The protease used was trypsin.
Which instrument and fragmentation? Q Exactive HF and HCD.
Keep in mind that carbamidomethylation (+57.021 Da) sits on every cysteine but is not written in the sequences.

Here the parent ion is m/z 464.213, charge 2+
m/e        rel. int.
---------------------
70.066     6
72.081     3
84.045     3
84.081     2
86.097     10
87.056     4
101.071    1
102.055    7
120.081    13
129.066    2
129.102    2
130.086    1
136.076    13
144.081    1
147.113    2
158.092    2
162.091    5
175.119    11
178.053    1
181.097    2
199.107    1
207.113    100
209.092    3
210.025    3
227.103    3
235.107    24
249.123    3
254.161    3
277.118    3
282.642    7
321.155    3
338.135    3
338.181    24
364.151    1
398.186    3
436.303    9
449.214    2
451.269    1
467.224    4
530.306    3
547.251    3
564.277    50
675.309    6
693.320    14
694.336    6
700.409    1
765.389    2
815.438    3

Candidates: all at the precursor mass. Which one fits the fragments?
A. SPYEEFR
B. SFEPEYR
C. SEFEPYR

B, that is, SFEPEYR. b and y ions matched: 1 for A, 8 for B and 5 for C.

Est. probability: 0.99
Annotated peaks:
y1	175.119
y2	338.181
y3	467.224
y4	564.277
y4(2+)	282.642
y5	693.320
b2	235.107
b3	364.151
y1-NH3	158.092
y2-NH3	321.155
y3-H2O	449.214
y4-NH3	547.251
y5-H2O	675.309
a2	207.113
EP-CO internal	199.107
EP-H2O internal	209.092
EP internal	227.103
FE-CO internal	249.123
FE internal	277.118
immonium P	70.066
immonium E-H2O	84.045
immonium E	102.055
immonium F	120.081
immonium Y	136.076